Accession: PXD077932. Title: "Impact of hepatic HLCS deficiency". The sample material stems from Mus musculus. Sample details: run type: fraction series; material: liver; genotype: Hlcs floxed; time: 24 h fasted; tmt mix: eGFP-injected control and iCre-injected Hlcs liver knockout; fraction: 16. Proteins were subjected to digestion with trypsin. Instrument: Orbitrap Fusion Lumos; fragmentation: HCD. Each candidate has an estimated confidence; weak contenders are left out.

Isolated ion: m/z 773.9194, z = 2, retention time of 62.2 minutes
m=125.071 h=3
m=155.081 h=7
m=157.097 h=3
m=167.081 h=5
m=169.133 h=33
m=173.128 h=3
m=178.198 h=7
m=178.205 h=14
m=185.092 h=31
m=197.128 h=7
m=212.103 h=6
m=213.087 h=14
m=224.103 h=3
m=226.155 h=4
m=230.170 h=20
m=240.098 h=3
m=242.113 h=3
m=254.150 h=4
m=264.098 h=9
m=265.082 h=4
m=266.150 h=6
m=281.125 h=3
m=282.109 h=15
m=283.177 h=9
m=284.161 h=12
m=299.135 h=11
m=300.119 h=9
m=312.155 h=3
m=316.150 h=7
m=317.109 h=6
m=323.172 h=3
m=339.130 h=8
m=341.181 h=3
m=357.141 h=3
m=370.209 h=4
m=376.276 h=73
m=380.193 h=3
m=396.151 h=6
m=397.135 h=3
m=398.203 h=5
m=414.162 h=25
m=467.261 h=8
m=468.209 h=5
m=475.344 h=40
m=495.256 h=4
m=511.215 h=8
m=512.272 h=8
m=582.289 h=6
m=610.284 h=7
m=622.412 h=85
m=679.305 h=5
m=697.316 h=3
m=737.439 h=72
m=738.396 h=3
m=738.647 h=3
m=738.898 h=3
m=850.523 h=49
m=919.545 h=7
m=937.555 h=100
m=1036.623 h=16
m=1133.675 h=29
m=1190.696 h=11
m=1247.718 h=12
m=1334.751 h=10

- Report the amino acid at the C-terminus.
  That is lysine (K).

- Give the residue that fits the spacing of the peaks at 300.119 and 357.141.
  A gap of 57.022 fits glycine (G), residue mass 57.021.

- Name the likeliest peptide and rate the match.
  1. DPSGGPVSLDFVK[TMT6plex] (0.99)

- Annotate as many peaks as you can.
  155.081 -> internal GP; 169.133 -> internal PV-CO; 185.092 -> a(2); 197.128 -> internal PV; 212.103 -> internal GGP; 213.087 -> b(2); 224.103 -> internal PSG-H2O; 230.170 -> intact tag; 242.113 -> internal PSG; 254.150 -> internal GPV; 266.150 -> internal PVS-H2O; 282.109 -> b(3)-H2O; 284.161 -> internal PVS; 299.135 -> internal PSGG; 300.119 -> b(3); 316.150 -> internal SLD; 339.130 -> b(4)-H2O; 341.181 -> internal GPVS; 357.141 -> b(4); 376.276 -> y(1); 396.151 -> b(5)-H2O; 414.162 -> b(5); 475.344 -> y(2); 495.256 -> internal PSGGPV; 511.215 -> b(6); 512.272 -> internal PVSLD; 582.289 -> a(7); 610.284 -> b(7); 622.412 -> y(3); 679.305 -> b(8)-H2O; 697.316 -> b(8); 737.439 -> y(4); 850.523 -> y(5); 919.545 -> y(6)-H2O; 937.555 -> y(6); 1036.623 -> y(7); 1133.675 -> y(8); 1190.696 -> y(9); 1247.718 -> y(10); 1334.751 -> y(11)

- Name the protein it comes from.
  Sarcosine dehydrogenase, mitochondrial (Sardh, Q99LB7), residues 873 to 885.

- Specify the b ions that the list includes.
  b2, b3, b4, b5, b6, b7 and b8.